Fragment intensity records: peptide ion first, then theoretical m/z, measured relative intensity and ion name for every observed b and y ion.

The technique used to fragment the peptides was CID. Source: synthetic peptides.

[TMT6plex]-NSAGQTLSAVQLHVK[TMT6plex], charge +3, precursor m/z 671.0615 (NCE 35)
306.705 20 y3 2+
344.213 4 b1
363.247 8 y4 2+
376.276 65 y1
427.276 4 y5 2+
431.245 4 b2
475.344 70 y2
476.811 34 y6 2+
502.282 10 b3
512.329 10 y7 2+
555.845 6 y8 2+
559.304 6 b4
612.403 100 y3
662.911 1 y10 2+
687.362 20 b5
725.487 37 y4
726.940 13 y11 2+
755.451 17 y12 2+
768.920 53 b13 2+
788.410 19 b6
790.970 3 y13 2+
818.454 46 b14 2+
834.486 4 y14 2+
853.546 23 y5
901.494 16 b7
952.614 8 y6
988.526 9 b8
1023.651 3 y7
1059.563 17 b9
1110.683 5 y8
1158.632 14 b10
1286.690 9 b11
1399.774 14 b12

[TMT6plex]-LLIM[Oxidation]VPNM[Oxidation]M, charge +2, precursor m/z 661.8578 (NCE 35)
297.094 2 y2
343.254 1 b1
456.338 3 b2
508.189 76 y4
569.422 10 b3
607.258 8 y5
716.458 8 b4
754.293 8 y6
815.526 100 b5
867.377 2 y7
980.461 1 y8
1026.622 3 b7

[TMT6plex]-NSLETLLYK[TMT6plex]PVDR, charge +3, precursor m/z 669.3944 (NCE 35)
344.213 5 b1
422.266 3 y5 2+
431.245 6 b2
486.267 19 y4
503.798 8 y6 2+
544.329 8 b3
560.340 7 y7 2+
616.882 4 y8 2+
673.372 7 b4
731.927 4 y10 2+
760.958 59 b9 2+
774.419 13 b5
788.469 5 y11 2+
831.985 6 y12 2+
843.525 7 y5
859.019 2 b11 2+
887.504 11 b6
916.532 100 b12 2+
1000.588 8 b7
1006.588 10 y6
1119.672 5 y7
1163.651 4 b8

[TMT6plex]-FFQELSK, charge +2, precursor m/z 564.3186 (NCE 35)
234.145 28 y2
347.229 25 y3
376.203 10 y6 2+
377.239 9 b1
476.271 6 y4
524.307 15 b2
604.330 3 y5
652.366 22 b3
751.398 7 y6
781.408 100 b4
894.492 77 b5
981.524 47 b6

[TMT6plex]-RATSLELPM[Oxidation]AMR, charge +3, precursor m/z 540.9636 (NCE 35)
175.119 6 y1
193.639 2 b1 2+
229.158 3 b2 2+
279.682 13 b3 2+
306.159 2 y2
311.146 15 y5 2+
323.198 6 b4 2+
367.688 4 y6 2+
377.197 6 y3
379.740 7 b5 2+
386.271 2 b1
432.209 2 y7 2+
444.261 100 b6 2+
457.308 3 b2
488.751 3 y8 2+
500.803 89 b7 2+
524.232 8 y4
532.267 5 y9 2+
549.329 5 b8 2+
558.356 13 b3
582.791 2 y10 2+
618.310 3 y11 2+
621.285 43 y5
622.847 19 b9 2+
645.388 5 b4
658.366 17 b10 2+
723.886 13 b11 2+
734.369 15 y6
758.472 2 b5
863.411 3 y7
887.515 15 b6
976.495 1 y8
1000.599 11 b7

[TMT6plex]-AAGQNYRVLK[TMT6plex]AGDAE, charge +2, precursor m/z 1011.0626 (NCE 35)
601.846 1 b9 2+
780.475 11 b10 2+
815.993 4 b11 2+
819.441 2 y6
844.504 2 b12 2+
860.963 1 y14 2+
902.018 100 b13 2+
932.525 3 y7
937.536 4 b14 2+
990.532 1 b7
1202.684 2 b9

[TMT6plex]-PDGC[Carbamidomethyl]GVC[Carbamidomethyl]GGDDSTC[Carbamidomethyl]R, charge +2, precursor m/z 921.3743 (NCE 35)
335.150 3 y2
405.656 2 y7 2+
442.250 100 b2
523.229 87 y4
638.256 68 y5
659.302 7 b4
700.753 4 y13 2+
716.323 19 b5
810.305 3 y7
815.392 32 b6
867.326 30 y8
975.423 6 b7
1027.357 14 y9
1032.444 9 b8
1089.465 2 b9
1126.425 3 y10
1183.447 10 y11
1204.492 75 b10
1319.519 78 b11
1343.477 4 y12
1400.499 84 y13
1406.551 10 b12
1507.599 6 b13
1515.526 2 y14
1667.630 3 b14

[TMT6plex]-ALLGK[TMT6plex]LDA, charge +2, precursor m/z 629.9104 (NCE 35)
301.207 6 b1
414.291 8 b2
471.331 9 b5 2+
527.375 18 b3
584.397 9 b4
585.387 100 b7 2+
675.424 1 y4
732.445 11 y5
845.529 9 y6
958.613 8 y7

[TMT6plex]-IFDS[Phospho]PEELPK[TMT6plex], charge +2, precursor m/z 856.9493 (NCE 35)
343.254 34 b1
376.276 59 y1
471.279 3 y6 2+
473.328 75 y2
490.323 13 b2
554.778 2 y7 2+
586.413 39 y3
605.350 73 b3
612.292 9 y8 2+
685.826 15 y9 2+
715.455 23 y4
772.348 59 b4
844.498 8 y5
869.401 2 b5
941.551 100 y6
998.443 26 b6
1108.549 17 y7
1127.486 19 b7
1223.576 3 y8
1240.570 27 b8
1337.623 14 b9
1370.644 15 y9

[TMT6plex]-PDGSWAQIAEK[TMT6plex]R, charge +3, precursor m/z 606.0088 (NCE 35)
175.119 3 y1
266.692 20 y2 2+
366.732 2 y4 2+
423.274 5 y5 2+
442.250 34 b2
487.303 3 y6 2+
499.271 3 b3
522.822 4 y7 2+
532.377 6 y2
586.303 12 b4
615.861 3 y8 2+
659.377 3 y9 2+
661.419 2 y3
687.888 100 y10 2+
732.457 7 y4
745.402 8 y11 2+
772.383 10 b5
821.454 37 b11 2+
843.420 8 b6
845.541 7 y5
971.478 10 b7
973.599 4 y6
1044.636 2 y7
1084.562 2 b8
1155.600 1 b9
1284.642 7 b10

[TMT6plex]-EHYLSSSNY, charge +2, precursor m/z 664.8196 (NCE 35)
296.124 10 y2
359.213 2 b1
383.156 4 y3
386.713 7 b4 2+
430.229 9 b5 2+
470.188 4 y4
473.745 4 b6 2+
485.717 1 y8 2+
496.272 10 b2
517.261 5 b7 2+
557.220 13 y5
574.283 100 b8 2+
659.335 4 b3
772.419 32 b4
833.368 3 y7
859.451 13 b5
946.483 8 b6
1033.515 8 b7

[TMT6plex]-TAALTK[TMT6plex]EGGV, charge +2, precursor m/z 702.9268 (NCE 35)
331.218 19 b1
402.255 17 b2
473.292 31 b3
522.845 32 b6 2+
586.376 33 b4
587.366 100 b7 2+
615.877 38 b8 2+
644.387 55 b9 2+
687.424 12 b5
718.430 15 y5
819.477 38 y6
932.561 24 y7
1003.599 27 y8
1074.636 27 y9
1230.746 6 b8